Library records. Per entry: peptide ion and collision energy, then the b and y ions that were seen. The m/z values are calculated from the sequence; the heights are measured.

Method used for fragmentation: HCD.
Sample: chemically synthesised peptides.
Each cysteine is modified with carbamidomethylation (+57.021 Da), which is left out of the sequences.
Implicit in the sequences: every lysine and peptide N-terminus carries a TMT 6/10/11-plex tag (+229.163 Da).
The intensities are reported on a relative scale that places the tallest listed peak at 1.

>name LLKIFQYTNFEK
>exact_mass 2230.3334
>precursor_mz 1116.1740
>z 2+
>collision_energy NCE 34
MZ | Rel. Int. | ion
:--- | :--- | :---
343.254 | 0.360 | b1
376.276 | 1.000 | y1
456.338 | 0.300 | b2
505.318 | 0.280 | y2
652.387 | 0.350 | y3
766.430 | 0.180 | y4
790.484 | 0.150 | b9^2
813.596 | 0.590 | b3
864.018 | 0.100 | b10^2
867.477 | 0.270 | y5
888.508 | 0.290 | y10^2
926.680 | 0.420 | b4
928.540 | 0.120 | b11^2
945.050 | 0.340 | y11^2
1030.541 | 0.220 | y6
1073.749 | 0.270 | b5
1158.599 | 0.140 | y7
1201.807 | 0.170 | b6
1305.668 | 0.260 | y8
1418.752 | 0.130 | y9
$$$$

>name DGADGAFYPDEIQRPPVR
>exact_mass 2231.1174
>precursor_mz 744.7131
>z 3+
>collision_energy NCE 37
MZ | Rel. Int. | ion
:--- | :--- | :---
175.119 | 0.720 | y1
234.650 | 0.010 | y4^2
312.701 | 0.040 | y5^2
345.197 | 0.220 | b1
371.240 | 0.040 | y3
376.730 | 0.030 | y6^2
402.219 | 0.070 | b2
433.272 | 0.230 | y7^2
468.293 | 0.700 | y4
473.256 | 0.110 | b3
497.793 | 0.890 | y8^2
555.307 | 0.020 | y9^2
588.283 | 0.570 | b4
603.833 | 0.280 | y10^2
624.394 | 0.030 | y5
645.304 | 0.360 | b5
685.365 | 0.120 | y11^2
716.341 | 1.000 | b6
752.453 | 0.030 | y6
758.899 | 0.070 | y12^2
794.418 | 0.030 | y13^2
822.928 | 0.620 | y14^2
863.410 | 0.780 | b7
865.537 | 0.030 | y7
880.442 | 0.040 | y15^2
882.923 | 0.150 | b14^2
915.960 | 0.010 | y16^2
931.450 | 0.010 | b15^2
944.471 | 0.260 | y17^2
979.976 | 0.020 | b16^2
994.579 | 0.070 | y8
1026.473 | 0.280 | b8
1029.510 | 0.130 | b17^2
1109.606 | 0.020 | y9
1206.659 | 0.130 | y10
1238.553 | 0.120 | b10
1367.595 | 0.030 | b11
1369.722 | 0.020 | y11
1608.738 | 0.010 | b13
$$$$

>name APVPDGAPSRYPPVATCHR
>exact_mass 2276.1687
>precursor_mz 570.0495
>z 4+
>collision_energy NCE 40
MZ | Rel. Int. | ion
:--- | :--- | :---
175.119 | 0.470 | y1
287.132 | 0.030 | y4^2
301.207 | 0.870 | b1
312.178 | 0.090 | y2
398.260 | 0.230 | b2
420.711 | 0.020 | y7^2
472.209 | 0.100 | y3
497.328 | 1.000 | b3
573.256 | 0.220 | y4
589.330 | 0.430 | b10^2
644.293 | 0.400 | y5
670.862 | 0.390 | b11^2
709.408 | 0.130 | b5
719.388 | 0.050 | b12^2
720.862 | 0.250 | y12^2
743.362 | 0.110 | y6
756.380 | 0.050 | y13^2
766.430 | 0.150 | b6
784.891 | 0.290 | y14^2
837.467 | 0.090 | b7
840.414 | 0.190 | y7
842.405 | 0.150 | y15^2
890.931 | 0.100 | y16^2
937.467 | 0.200 | y8
983.506 | 0.020 | b17^2
1100.531 | 0.080 | y9
$$$$

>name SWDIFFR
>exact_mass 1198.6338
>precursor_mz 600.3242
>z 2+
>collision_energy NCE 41
MZ | Rel. Int. | ion
:--- | :--- | :---
175.119 | 0.380 | y1
317.202 | 0.130 | b1
322.187 | 0.060 | y2
469.256 | 0.060 | y3
503.282 | 0.050 | b2
582.340 | 0.460 | y4
618.308 | 1.000 | b3
697.367 | 0.050 | y5
731.393 | 0.270 | b4
878.461 | 0.090 | b5
883.446 | 0.040 | y6
$$$$

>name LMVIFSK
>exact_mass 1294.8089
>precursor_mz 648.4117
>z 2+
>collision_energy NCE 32
MZ | Rel. Int. | ion
:--- | :--- | :---
343.254 | 0.990 | b1
376.276 | 0.290 | y1
463.308 | 0.500 | y2
474.295 | 0.920 | b2
573.363 | 1.000 | b3
610.376 | 0.970 | y3
686.447 | 0.700 | b4
723.460 | 0.970 | y4
822.529 | 0.570 | y5
833.516 | 0.270 | b5
920.548 | 0.100 | b6
953.569 | 0.790 | y6
$$$$

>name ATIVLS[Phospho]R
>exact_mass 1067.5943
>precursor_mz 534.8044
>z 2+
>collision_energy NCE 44
MZ | Rel. Int. | ion
:--- | :--- | :---
175.119 | 0.300 | y1
301.207 | 0.270 | b1
402.255 | 0.690 | b2
515.339 | 1.000 | b3
614.407 | 0.460 | b4
727.492 | 0.030 | b5
$$$$

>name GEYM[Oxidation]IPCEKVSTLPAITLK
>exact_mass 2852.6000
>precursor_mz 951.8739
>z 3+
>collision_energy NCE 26
MZ | Rel. Int. | ion
:--- | :--- | :---
376.276 | 0.400 | y1
416.234 | 0.080 | b2
489.360 | 0.090 | y2
579.298 | 0.060 | b3
590.407 | 0.200 | y3
703.492 | 0.050 | y4
726.333 | 0.090 | b4
774.529 | 0.050 | y5
791.904 | 0.170 | b9^2
815.039 | 0.130 | y11^2
839.417 | 0.230 | b5
841.438 | 0.380 | b10^2
871.581 | 0.910 | y6
879.561 | 0.070 | y12^2
884.954 | 0.100 | b11^2
935.478 | 0.290 | b12^2
984.665 | 0.110 | y7
992.020 | 1.000 | b13^2
1008.102 | 0.520 | y14^2
1076.065 | 0.090 | b15^2
1085.713 | 0.070 | y8
1132.607 | 0.100 | b16^2
1172.745 | 0.100 | y9
1239.673 | 0.050 | b18^2
$$$$

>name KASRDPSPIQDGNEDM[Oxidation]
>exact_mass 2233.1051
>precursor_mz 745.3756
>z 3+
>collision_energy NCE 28
MZ | Rel. Int. | ion
:--- | :--- | :---
166.053 | 0.406 | y1
281.080 | 0.406 | y2
329.736 | 0.031 | b2^2
373.252 | 0.031 | b3^2
410.123 | 0.062 | y3
451.303 | 0.031 | b4^2
508.816 | 1.000 | b5^2
524.166 | 0.016 | y4
581.187 | 0.172 | y5
600.859 | 0.312 | b7^2
649.385 | 0.031 | b8^2
696.214 | 0.062 | y6
705.927 | 0.500 | b9^2
769.956 | 0.453 | b10^2
824.273 | 0.094 | y7
827.470 | 0.765 | b11^2
855.981 | 0.141 | b12^2
913.002 | 0.328 | b13^2
977.523 | 0.531 | b14^2
1016.625 | 0.047 | b5
1035.037 | 0.453 | b15^2
1218.494 | 0.125 | y11
$$$$

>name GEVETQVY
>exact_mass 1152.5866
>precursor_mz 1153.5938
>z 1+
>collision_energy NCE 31
MZ | Rel. Int. | ion
:--- | :--- | :---
287.192 | 0.050 | b1
416.234 | 0.380 | b2
515.303 | 0.330 | b3
644.345 | 0.640 | b4
745.393 | 0.450 | b5
873.452 | 1.000 | b6
972.520 | 0.470 | b7
$$$$

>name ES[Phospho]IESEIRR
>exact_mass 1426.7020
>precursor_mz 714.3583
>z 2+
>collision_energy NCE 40
MZ | Rel. Int. | ion
:--- | :--- | :---
175.119 | 1.000 | y1
330.693 | 0.010 | y5^2
331.220 | 0.280 | y2
359.213 | 0.400 | b1
444.304 | 0.070 | y3
526.211 | 0.020 | b2
660.379 | 0.070 | y5
$$$$